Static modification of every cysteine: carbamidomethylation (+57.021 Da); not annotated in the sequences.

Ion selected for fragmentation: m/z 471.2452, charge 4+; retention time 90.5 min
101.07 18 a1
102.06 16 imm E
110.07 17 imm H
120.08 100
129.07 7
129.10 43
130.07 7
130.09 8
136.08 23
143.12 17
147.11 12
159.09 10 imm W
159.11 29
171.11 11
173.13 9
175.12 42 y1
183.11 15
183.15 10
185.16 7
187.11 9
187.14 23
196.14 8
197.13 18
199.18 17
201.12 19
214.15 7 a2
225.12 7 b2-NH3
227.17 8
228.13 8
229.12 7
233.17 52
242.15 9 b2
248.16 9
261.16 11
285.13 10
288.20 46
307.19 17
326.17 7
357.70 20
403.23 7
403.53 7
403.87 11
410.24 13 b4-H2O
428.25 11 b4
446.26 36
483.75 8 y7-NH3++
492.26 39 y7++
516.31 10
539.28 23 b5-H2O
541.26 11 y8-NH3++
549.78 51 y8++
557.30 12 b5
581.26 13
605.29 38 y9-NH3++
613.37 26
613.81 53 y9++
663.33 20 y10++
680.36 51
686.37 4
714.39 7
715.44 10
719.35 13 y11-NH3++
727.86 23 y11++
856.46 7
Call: QLSVEVQDSIHRWER - 99%
Molecular formula: C81H128N26O26; Monoisotopic mass: 1880.9493 Da; Error: +1.3 ppm; Bonds covered: 7 of 14; Protein: Ras and Rab interactor 3 (RIN3, Q8TB24); Position in protein: 848-862

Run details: Taxonomy: Homo sapiens. Proteins were cut into peptides with trypsin. The method of fragmentation was HCD.